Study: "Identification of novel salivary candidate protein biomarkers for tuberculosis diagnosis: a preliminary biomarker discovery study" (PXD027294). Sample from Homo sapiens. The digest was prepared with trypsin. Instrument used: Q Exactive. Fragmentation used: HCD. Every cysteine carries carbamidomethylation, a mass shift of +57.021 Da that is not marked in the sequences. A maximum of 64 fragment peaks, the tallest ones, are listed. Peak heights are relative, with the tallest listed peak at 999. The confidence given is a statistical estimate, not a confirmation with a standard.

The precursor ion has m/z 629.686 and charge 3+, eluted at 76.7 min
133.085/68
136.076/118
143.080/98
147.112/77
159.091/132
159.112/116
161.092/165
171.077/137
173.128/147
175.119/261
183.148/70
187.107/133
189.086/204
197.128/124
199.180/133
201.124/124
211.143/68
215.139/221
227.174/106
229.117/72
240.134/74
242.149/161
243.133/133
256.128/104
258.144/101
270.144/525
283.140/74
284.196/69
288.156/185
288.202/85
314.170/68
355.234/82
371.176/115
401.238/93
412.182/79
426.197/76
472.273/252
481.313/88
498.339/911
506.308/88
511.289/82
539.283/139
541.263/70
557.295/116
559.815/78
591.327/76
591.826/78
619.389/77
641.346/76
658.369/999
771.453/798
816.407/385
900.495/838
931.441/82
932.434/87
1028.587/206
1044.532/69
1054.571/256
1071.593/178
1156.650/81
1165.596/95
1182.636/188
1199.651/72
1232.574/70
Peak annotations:
y5: 658.369
y4: 498.339
y7: 900.495
y6: 771.453
b3-H2O: 270.144
y1: 175.119
y8-NH3: 1054.571
internal EI-CO: 215.139
b2: 189.086
y9-NH3: 1182.636
b3: 288.156
y8: 1071.593
a2: 161.092
internal LQ: 242.149
internal TV-CO: 173.128
b2-H2O: 171.077
internal EI: 243.133
internal VS: 187.107
internal LL-CO: 199.180
internal TV: 201.124
b6-H2O: 557.295
internal VS-CO: 159.112
internal ICP: 371.176
internal LL: 227.174
internal SSLL: 401.238
y4-NH3: 481.313
y2: 288.202
internal LLQ: 355.234
y9-H2O²⁺ 13C: 591.826
y5-NH3: 641.346
y9-H2O²⁺: 591.327
y9: 1199.651
internal PL-CO: 183.148
internal PL: 211.143
Match: STVSSLLQK[+43.0058]EICPLIR (90%)
Bond coverage: 10 of 15 | Species: Homo sapiens | Residues the ladder does not order: S1-T2, S4-L7, P13-L14